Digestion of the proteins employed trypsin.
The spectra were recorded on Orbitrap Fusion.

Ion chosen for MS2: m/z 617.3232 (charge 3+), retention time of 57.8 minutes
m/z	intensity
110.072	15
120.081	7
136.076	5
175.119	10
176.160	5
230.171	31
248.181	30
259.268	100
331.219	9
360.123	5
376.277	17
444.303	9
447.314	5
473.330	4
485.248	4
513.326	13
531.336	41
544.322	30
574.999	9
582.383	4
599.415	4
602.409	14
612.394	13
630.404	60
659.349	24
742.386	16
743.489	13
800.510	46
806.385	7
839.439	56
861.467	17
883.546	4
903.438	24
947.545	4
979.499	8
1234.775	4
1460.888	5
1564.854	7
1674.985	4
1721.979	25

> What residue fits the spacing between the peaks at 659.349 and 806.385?
The difference is 147.036, which corresponds to methionine (M) with oxidation, residue mass 147.035.

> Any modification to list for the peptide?
Yes, modified as follows: a TMT 6/10/11-plex tag on the N-terminus, oxidation on M7 and oxidation on M9.

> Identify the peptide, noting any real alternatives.
[TMT6plex]-TISVIGM[Oxidation]PM[Oxidation]DLGQAR
How sure: good
Other possibilities: n/a

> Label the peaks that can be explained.
175.119 [y1], 230.171 [cleaved tag], 331.219 [b1], 360.123 [internal PM[Oxidation]D], 444.303 [b2], 513.326 [b3-18], 531.336 [b3], 544.322 [y5], 602.409 [a4], 612.394 [b4-18], 630.404 [b4], 659.349 [y6], 742.386 [y7-64], 743.489 [b5], 800.510 [b6], 806.385 [y7], 839.439 [y8-64], 883.546 [b7-64], 903.438 [y8], 947.545 [b7]

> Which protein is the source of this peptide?
Arginase (rocF, P39138), residues 4 to 18.

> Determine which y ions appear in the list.
y1, y5, y6, y7 and y8.